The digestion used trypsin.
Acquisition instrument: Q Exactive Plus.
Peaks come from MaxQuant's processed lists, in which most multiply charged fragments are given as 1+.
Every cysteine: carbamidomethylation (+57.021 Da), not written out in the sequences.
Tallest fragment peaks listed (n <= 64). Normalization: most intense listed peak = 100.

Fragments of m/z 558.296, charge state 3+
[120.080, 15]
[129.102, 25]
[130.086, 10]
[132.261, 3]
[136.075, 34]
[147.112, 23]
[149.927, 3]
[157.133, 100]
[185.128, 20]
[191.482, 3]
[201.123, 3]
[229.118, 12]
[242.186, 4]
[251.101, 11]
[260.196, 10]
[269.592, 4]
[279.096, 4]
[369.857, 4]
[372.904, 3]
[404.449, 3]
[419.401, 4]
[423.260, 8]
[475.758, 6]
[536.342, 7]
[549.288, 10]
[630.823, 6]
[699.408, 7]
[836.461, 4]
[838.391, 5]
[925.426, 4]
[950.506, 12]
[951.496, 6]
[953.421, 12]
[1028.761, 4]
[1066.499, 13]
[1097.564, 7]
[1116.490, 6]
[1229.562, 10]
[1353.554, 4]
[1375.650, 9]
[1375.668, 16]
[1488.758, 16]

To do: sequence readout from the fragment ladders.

With a charge of 3+, the precursor at m/z 558.296 amounts to 1671.866 Da as a neutral molecule.

y ions in order from the C-terminus, measured from water plus a proton (19.018):
y1 147.112: +128.094 = K
y2 260.196: +113.084 = L/I
y3 423.260: +163.064 = Y
y4 536.342: +113.082 = L/I
y5 699.408: +163.066 = Y
y6 836.461: +137.053 = H
y7 950.506: +114.045 = N
y8 1097.564: +147.058 = F
y10 1375.668: +278.104 = a mass that would fit D + Y, or F + M
y11 1488.758: +113.090 = L/I
Taking the last y ion from MH+ leaves 184.12 = a mass that would fit A + L/I

Result: [184.12]L[278.104]FNHYLYLK, incomplete where a mass is shown. Leu and Ile weigh the same, so both are written L.

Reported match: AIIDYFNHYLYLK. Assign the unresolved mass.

AI accounts for the 184.12 gap (calc. 184.121).
DY accounts for the 278.104 gap (calc. 278.090).
Whole peptide: calculated 1671.866 Da, measured 1671.866.

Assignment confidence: confident
Annotated peaks: 147.112: y1; 260.196: y2; 423.260: y3; 536.342: y4; 699.408: y5; 836.461: y6; 950.506: y7; 475.758: y7++; 1097.564: y8; 549.288: y8++; 630.823: y9++; 1375.668: y10; 1488.758: y11; 185.128: b2; 129.102: y1-H2O; 130.086: y1-NH3; 242.186: y2-H2O; 157.133: a2; 201.123: internal-ID-CO; 229.118: internal-ID; 251.101: internal-DY-CO; 279.096: internal-DY; 120.080: imm. F; 136.075: imm. Y